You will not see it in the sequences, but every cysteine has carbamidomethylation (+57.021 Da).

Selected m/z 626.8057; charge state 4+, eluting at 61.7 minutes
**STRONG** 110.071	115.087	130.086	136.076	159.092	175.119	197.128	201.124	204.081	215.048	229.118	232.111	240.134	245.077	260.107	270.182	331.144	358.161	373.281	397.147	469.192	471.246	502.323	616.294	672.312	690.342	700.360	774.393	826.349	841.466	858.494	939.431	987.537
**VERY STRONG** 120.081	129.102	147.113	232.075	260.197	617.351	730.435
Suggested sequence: ACVVHGSDLKDM[+15.9949]TSEQLDEILK 99%
Molecular formula: C104H174N28O39S2
Matched intensity: 74%
Bond coverage: 12 of 21
Source protein: Sodium/potassium-transporting ATPase subunit alpha-2 (ATP1A2, P50993)
Fragment annotation:
* 129.10 = y1-18
* 260.20 = y2
* 147.11 = y1
* 232.08 = b2
* 617.35 = y5
* 730.44 = y6
* 110.07 = imm(H)
* 358.16 = int LDE
* 331.14 = b3
* 245.08 = int DE
* 130.09 = y1-17
* 201.12 = int DL-28
* 204.08 = a2
* 373.28 = y3
* 858.49 = y7
* 502.32 = y4
* 826.35 = b8
* 841.47 = y7-17
* 260.11 = int CV
* 471.25 = int LDEI
* 232.11 = int CV-28
* 939.43 = b9
* 774.39 = y13-18^2
* 987.54 = y8
* 229.12 = int DL
* 397.15 = int HGSD

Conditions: The material is from Homo sapiens. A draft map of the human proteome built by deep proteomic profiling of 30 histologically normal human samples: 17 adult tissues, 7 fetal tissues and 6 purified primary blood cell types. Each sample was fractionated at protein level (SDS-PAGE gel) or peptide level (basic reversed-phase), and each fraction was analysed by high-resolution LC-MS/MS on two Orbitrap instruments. Recorded for this sample: clinical group: histologically normal; time: adult; material: frontal cortex; extract: SDS-PAGE gel protein fractionation; method: gel fractionation, LTQ Orbitrap Elite; fraction: 09. Protease used: trypsin. The experiment used HCD for fragmentation.